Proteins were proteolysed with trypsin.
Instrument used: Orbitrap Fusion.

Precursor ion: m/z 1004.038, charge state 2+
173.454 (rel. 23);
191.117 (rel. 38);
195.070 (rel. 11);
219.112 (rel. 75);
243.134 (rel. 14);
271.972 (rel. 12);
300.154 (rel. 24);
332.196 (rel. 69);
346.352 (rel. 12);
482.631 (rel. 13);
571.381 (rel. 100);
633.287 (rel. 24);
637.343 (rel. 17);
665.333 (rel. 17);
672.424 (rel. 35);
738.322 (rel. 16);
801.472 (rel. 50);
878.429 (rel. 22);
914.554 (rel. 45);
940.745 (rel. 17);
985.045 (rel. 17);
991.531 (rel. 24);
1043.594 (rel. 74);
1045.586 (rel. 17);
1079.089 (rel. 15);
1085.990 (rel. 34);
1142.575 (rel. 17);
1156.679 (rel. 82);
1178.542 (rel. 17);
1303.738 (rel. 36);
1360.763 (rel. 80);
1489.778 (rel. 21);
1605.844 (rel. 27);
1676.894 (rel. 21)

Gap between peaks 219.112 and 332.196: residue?
They sit 113.084 apart, and that matches leucine or isoleucine (L/I) (residue mass 113.084).

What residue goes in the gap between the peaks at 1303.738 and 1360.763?
A residue mass of 57.021, that of glycine (G), matches the observed gap of 57.025.

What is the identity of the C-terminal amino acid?
Lysine (K).

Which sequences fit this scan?
AFLADEGFLEIETPTLIK (firm)

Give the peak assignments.
| m/z | ion |
|---|---|
| 191.117 | a2 |
| 219.112 | b2 |
| 243.134 | LE internal |
| 300.154 | LAD internal |
| 332.196 | b3 |
| 571.381 | y5 |
| 672.424 | y6 |
| 801.472 | y7 |
| 914.554 | y8 |
| 1043.594 | y9 |
| 1156.679 | y10 |
| 1303.738 | y11 |
| 1360.763 | y12 |